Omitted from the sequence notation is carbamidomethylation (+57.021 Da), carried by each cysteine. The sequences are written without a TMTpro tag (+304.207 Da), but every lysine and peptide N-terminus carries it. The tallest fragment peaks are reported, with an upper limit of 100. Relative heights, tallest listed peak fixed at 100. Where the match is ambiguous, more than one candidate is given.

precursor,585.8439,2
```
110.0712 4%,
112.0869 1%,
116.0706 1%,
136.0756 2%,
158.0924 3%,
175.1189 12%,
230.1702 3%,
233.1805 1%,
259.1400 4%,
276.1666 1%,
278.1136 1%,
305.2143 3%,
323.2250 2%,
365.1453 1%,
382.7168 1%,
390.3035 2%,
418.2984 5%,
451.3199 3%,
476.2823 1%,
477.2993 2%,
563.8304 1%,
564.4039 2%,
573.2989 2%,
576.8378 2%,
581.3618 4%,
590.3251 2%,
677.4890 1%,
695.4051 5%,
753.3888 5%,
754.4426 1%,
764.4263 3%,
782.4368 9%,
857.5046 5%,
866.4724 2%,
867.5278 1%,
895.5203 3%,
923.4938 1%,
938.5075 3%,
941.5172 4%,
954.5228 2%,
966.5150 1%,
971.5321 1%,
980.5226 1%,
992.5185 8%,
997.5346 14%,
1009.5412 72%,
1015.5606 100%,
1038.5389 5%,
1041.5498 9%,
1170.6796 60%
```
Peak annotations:
| m/z | ion |
|---|---|
| 1170.68 | precursor |
| 175.12 | y1 |
| 782.44 | b4 |
| 418.30 | b1 |
| 695.41 | b3 |
| 753.39 | y6 |
| 259.14 | y2-NH3 |
| 581.36 | b2 |
| 895.52 | b5 |
| 158.09 | y1-NH3 |
| 305.21 | cleaved tag |
| 764.43 | b4-H2O |
| 390.30 | a1 |
| 573.30 | y5-NH3 |
| 590.33 | y5 |
| 576.84 | precursor-H2O^2 |
| 136.08 | Imm-Y |
| 476.28 | y4 |
| 276.17 | y2 |
| 112.09 | Imm-R-NH3 |
| 754.44 | a4 |
| 867.53 | a5 |
Proposed peptide: LYNSLTR
Estimated probability: 0.99
Modified residues: only the fixed ones | Calculated monoisotopic mass: 1169.6729 Da | Error: +0.3 ppm | Share of listed intensity explained: 34% | Bond coverage: 6 of 6 | Residues whose order the peaks leave open: none

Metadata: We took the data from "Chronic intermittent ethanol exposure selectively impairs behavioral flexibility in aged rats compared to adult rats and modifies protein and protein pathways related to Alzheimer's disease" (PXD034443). Origin (species): Rattus norvegicus. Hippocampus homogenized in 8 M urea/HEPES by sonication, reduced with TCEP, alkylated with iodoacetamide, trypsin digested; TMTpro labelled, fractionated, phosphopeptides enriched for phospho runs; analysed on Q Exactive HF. Experimental condition: material: hippocampus; time: young adult (8 weeks old at start); tmt mix: ethanol gavage and water gavage rats; fraction: 12. The enzyme used for digestion was trypsin. The peptides were measured on Q Exactive HF.